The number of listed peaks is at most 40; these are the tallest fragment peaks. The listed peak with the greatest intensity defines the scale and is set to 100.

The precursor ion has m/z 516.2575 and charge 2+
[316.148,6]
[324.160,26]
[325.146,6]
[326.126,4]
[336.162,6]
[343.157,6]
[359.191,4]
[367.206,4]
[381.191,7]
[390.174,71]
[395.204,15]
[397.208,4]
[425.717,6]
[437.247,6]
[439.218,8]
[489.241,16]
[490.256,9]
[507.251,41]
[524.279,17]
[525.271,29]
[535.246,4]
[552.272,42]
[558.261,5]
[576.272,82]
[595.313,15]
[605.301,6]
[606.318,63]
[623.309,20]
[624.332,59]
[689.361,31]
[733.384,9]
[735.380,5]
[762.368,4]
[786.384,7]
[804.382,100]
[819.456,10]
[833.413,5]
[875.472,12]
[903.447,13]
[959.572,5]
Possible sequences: {"QVDLSVHAY": "99%"}
Mods: none
Calculated mass: 1030.5084 Da
Intensity explained: 64%
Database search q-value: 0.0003
Organism: Homo sapiens
Precursor neutral mass: 1030.500 Da
Explained peaks: int. DLS 316.148, int. SVH 324.160, b3-H2O+ 325.146, b3+ 343.157, y3+ 390.174, int. SVHA 395.204, b8++ 425.717, int. LSVH 437.247, b4-NH3+ 439.218, y4+ 489.241, parent-H2O++ 507.251, y5-H2O+ 558.261, y5+ 576.272, b6-H2O+ 624.332, y6+ 689.361, b7-NH3+ 762.368, y7+ 804.382, b8-NH3+ 833.413, y8+ 903.447

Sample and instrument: The sample originates from Homo sapiens. The sample: material: pleural effusion cells; clinical group: epithelioid malignant pleural mesothelioma; extract: HLA class I peptides (W6/32 immunoprecipitation). A protease was not used on the sample before the peptides were measured. For these measurements the instrument was Bruker Daltonics timsTOF series.